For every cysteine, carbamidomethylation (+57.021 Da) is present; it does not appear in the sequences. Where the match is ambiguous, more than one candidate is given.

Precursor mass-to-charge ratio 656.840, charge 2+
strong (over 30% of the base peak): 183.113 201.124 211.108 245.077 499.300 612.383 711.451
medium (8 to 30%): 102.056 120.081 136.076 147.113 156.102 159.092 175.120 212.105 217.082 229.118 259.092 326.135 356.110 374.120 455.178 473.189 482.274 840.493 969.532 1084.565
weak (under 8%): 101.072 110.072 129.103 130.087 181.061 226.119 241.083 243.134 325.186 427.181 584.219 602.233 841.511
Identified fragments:
* 175.120 = y1 +R
* 499.300 = y4 +PNL
* 612.383 = y5 +L
* 711.451 = y6 +V
* 840.493 = y7 +E
* 969.532 = y8 +E
* 1084.565 = y9 +D
* 229.118 = b2 +EV
* 473.189 = b4 +DE
* 602.233 = b5 +E
* 482.274 = y4-NH3
* 211.108 = b2-H2O
* 326.135 = b3-H2O
* 455.178 = b4-H2O
* 584.219 = b5-H2O
* 102.056 = a1
* 201.124 = a2
* 212.105 = int. PN
* 217.082 = int. DE-CO
* 241.083 = int. EE-H2O
* 245.077 = int. DE
* 259.092 = int. EE
* 325.186 = int. LPN
* 356.110 = int. DEE-H2O
* 374.120 = int. DEE
Peptide: EVDEEVLPNLR (confident)
Calculated monoisotopic mass: 1311.6670 Da
Share of listed intensity explained: 81%
Bonds covered: 7 of 10
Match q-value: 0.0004
Source protein: ATP synthase subunit gamma (SMACR_04615, A0A8S9A2K9)
Species: Sordaria macrospora
Observed mass: 1311.665 Da
Order not shown by the fragments: E1-V2, P8-L10

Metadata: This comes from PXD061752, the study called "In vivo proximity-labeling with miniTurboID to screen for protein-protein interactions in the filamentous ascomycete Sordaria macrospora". The biological material was derived from Sordaria macrospora. Sample conditions: material: mycelium, biotin affinity-enriched proteins; medium: Biomalt maize medium. Digestion protease: trypsin. The instrument used was Q Exactive HF. Processing: isotope clusters collapsed and converted to charge 1; other peaks left as measured.